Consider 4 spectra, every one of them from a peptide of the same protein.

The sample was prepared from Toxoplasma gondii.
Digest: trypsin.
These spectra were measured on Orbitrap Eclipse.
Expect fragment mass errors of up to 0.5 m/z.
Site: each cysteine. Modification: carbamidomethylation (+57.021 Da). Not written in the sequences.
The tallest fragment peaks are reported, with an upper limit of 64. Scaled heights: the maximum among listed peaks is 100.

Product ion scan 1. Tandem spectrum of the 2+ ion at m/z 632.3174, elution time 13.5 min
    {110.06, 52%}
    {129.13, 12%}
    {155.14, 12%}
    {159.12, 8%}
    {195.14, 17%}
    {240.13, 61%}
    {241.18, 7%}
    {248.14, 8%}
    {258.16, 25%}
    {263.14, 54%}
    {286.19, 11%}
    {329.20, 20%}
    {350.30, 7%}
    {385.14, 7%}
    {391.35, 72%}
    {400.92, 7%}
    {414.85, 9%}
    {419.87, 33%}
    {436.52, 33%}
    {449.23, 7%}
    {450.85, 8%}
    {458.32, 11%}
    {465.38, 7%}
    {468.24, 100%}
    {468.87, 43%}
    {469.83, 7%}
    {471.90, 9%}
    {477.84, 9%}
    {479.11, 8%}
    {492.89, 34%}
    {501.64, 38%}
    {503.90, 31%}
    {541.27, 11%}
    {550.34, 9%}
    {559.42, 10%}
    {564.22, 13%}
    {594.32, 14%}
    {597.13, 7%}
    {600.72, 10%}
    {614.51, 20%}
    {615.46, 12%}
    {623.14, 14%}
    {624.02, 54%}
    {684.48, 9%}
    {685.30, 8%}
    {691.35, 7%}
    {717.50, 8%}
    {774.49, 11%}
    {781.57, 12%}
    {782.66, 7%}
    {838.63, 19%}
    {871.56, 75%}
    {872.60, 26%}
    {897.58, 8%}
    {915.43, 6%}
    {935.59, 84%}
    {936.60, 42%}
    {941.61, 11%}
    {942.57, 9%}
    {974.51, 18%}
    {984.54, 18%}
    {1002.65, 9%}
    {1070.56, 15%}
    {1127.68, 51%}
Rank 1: ASVAPGPPHM(+15.99)QR
Confidence in the match: firm
Interpreted peaks: [(684.48, "y5"), (781.57, "y6"), (391.35, "y6++"), (838.63, "y7"), (419.87, "y7++"), (935.59, "y8"), (468.24, "y8++"), (503.90, "y9++"), (597.13, "y11++"), (159.12, "b2"), (258.16, "b3"), (329.20, "b4"), (286.19, "y2-NH3"), (240.13, "b3-H2O"), (465.38, "b6-H2O"), (110.06, "imm H"), (782.66, "y6 iso1"), (936.60, "y8 iso1")]

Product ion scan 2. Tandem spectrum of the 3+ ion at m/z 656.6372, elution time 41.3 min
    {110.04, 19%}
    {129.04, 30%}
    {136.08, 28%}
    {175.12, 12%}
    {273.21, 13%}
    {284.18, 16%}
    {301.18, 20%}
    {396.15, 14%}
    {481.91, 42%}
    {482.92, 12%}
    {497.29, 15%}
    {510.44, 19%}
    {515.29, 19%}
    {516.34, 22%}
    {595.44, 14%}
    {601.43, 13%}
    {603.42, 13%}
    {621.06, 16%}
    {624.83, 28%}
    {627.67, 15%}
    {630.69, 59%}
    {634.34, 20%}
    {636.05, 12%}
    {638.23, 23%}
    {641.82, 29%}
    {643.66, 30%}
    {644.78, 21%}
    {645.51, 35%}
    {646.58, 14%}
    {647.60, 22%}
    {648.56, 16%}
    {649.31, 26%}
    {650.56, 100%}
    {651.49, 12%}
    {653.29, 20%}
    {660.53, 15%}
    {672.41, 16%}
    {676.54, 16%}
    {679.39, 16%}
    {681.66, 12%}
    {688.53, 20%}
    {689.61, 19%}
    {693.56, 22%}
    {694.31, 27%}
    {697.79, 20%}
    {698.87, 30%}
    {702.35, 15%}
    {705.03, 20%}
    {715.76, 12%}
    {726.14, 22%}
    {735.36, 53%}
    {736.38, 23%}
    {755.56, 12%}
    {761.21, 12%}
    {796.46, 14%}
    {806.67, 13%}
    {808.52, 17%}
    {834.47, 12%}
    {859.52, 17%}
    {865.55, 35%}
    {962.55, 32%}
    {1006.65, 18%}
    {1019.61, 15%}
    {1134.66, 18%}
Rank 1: HYLTYGVDGPGYETMHK
Confidence in the match: firm
Interpreted peaks: [(284.18, "y2"), (516.34, "y4"), (645.51, "y5"), (808.52, "y6"), (865.55, "y7"), (962.55, "y8"), (481.91, "y8++"), (1019.61, "y9"), (510.44, "y9++"), (1134.66, "y10"), (301.18, "b2"), (515.29, "b4"), (735.36, "b6"), (1006.65, "b9"), (497.29, "b4-H2O"), (273.21, "a2"), (834.47, "b7 or y15++"), (136.08, "imm Y"), (646.58, "y5 iso1"), (736.38, "b6 iso1")]

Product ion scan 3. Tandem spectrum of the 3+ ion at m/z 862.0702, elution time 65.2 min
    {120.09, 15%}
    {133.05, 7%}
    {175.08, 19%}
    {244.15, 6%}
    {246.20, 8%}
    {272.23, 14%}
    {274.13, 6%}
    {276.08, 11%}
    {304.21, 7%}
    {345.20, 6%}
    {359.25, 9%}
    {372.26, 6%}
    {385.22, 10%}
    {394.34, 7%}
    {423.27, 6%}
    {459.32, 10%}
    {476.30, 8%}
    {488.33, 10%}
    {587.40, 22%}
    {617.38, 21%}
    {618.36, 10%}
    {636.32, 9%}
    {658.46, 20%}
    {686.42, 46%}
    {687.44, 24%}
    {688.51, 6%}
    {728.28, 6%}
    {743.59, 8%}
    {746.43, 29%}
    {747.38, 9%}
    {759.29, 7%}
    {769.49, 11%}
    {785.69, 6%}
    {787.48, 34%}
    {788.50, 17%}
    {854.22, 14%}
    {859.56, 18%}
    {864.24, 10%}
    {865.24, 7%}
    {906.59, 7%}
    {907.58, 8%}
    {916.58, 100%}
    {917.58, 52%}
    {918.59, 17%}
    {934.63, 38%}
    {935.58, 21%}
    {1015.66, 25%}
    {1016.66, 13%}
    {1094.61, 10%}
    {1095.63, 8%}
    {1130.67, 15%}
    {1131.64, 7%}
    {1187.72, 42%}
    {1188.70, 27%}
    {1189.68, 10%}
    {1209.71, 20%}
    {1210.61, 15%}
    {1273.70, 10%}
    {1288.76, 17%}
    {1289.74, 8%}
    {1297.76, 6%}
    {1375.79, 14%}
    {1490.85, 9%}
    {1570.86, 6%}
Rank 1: RSQSQVTFCDSTGDVGLEEELAR
Confidence in the match: firm
Interpreted peaks: [(175.08, "y1"), (246.20, "y2"), (359.25, "y3"), (488.33, "y4"), (617.38, "y5"), (746.43, "y6"), (859.56, "y7"), (916.58, "y8"), (1015.66, "y9"), (1130.67, "y10"), (1187.72, "y11"), (1288.76, "y12"), (1375.79, "y13"), (1490.85, "y14"), (244.15, "b2"), (372.26, "b3"), (459.32, "b4"), (587.40, "b5"), (686.42, "b6"), (787.48, "b7"), (394.34, "b7++"), (934.63, "b8"), (1094.61, "b9"), (1209.71, "b10"), (785.69, "b14++"), (769.49, "b7-H2O"), (658.46, "a6"), (906.59, "a8"), (120.09, "imm F"), (618.36, "y5 iso1"), (687.44, "b6 iso1"), (747.38, "y6 iso1"), (788.50, "b7 iso1"), (917.58, "y8 iso1"), (935.58, "b8 iso1"), (1016.66, "y9 iso1"), (1095.63, "b9 iso1"), (1131.64, "y10 iso1"), (1188.70, "y11 iso1"), (1210.61, "b10 iso1"), (1289.74, "y12 iso1")]

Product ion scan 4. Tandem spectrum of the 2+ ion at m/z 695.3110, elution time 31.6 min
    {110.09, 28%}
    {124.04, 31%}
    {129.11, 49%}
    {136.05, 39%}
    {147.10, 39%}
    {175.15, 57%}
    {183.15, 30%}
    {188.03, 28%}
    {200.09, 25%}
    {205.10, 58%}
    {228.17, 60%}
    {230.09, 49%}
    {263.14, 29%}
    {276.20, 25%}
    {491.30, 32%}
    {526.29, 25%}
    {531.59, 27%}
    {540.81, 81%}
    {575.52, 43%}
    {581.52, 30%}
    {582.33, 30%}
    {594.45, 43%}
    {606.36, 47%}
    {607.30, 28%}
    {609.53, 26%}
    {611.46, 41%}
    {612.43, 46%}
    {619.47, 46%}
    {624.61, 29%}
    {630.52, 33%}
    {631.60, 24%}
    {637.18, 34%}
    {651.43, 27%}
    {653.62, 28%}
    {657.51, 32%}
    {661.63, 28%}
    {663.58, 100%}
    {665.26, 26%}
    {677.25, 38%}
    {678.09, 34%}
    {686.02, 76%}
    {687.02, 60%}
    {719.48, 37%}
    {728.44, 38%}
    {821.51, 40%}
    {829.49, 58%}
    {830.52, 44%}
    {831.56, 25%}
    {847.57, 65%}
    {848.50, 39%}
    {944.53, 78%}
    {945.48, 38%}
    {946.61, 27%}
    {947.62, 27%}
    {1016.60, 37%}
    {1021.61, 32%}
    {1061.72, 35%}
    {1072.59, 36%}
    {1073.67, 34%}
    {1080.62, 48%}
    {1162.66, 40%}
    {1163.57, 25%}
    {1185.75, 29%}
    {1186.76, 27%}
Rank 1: GM(+15.99)LQDTGMTYTR
Confidence in the match: firm
Interpreted peaks: [(175.15, "y1"), (276.20, "y2"), (728.44, "y6"), (829.49, "y7"), (944.53, "y8"), (1072.59, "y9"), (1185.75, "y10"), (205.10, "b2"), (719.48, "b7"), (686.02, "precursor-H2O++"), (136.05, "imm Y"), (945.48, "y8 iso1"), (1186.76, "y10 iso1")]

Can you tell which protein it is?
Uncharacterized protein (TGME49_320030, A0A125YRH1).

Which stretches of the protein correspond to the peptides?
HYLTYGVDGPGYETMHK (196-212), GMLQDTGMTYTR (213-224), ASVAPGPPHMQR (558-569), RSQSQVTFCDSTGDVGLEEELAR (643-665).

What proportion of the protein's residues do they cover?
The coverage comes to 64 of 752 residues, or 9%.